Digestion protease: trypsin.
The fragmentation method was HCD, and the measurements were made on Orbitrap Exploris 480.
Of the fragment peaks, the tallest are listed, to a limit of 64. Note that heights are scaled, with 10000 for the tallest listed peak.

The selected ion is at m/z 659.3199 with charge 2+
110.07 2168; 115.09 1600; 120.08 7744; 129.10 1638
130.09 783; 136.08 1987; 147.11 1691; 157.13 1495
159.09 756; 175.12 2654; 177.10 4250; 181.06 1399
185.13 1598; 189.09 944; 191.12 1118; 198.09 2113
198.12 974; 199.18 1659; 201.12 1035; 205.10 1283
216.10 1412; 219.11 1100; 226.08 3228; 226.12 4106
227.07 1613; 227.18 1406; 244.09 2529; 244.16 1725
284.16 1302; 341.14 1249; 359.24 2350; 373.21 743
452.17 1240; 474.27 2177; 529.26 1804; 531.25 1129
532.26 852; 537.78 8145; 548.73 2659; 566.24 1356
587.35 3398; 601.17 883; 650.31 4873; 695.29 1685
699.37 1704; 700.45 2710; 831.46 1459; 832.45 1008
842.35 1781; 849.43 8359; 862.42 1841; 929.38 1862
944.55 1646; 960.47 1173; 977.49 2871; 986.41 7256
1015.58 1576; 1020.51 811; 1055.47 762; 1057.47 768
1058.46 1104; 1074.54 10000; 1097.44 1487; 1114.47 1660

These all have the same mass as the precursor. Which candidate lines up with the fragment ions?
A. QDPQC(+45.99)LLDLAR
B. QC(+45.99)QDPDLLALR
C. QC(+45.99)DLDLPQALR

A, sequence QDPQC(+45.99)LLDLAR.

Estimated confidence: 0.99
Assigned peaks: 157.13 -> int LA-CO, 175.12 -> y1, 185.13 -> int LA, 198.12 -> int PQ-CO, 199.18 -> int LL-CO, 216.10 -> a2, 226.08 -> b2-H2O, 226.12 -> int PQ, 227.07 -> b2-NH3, 227.18 -> int LL, 244.09 -> b2, 341.14 -> b3, 359.24 -> y3, 474.27 -> y4, 529.26 -> y9-NH3^2, 537.78 -> y9^2, 587.35 -> y5, 601.17 -> b5-NH3, 650.31 -> parent-H2O^2, 849.43 -> y7, 960.47 -> y8-NH3, 977.49 -> y8, 1074.54 -> y9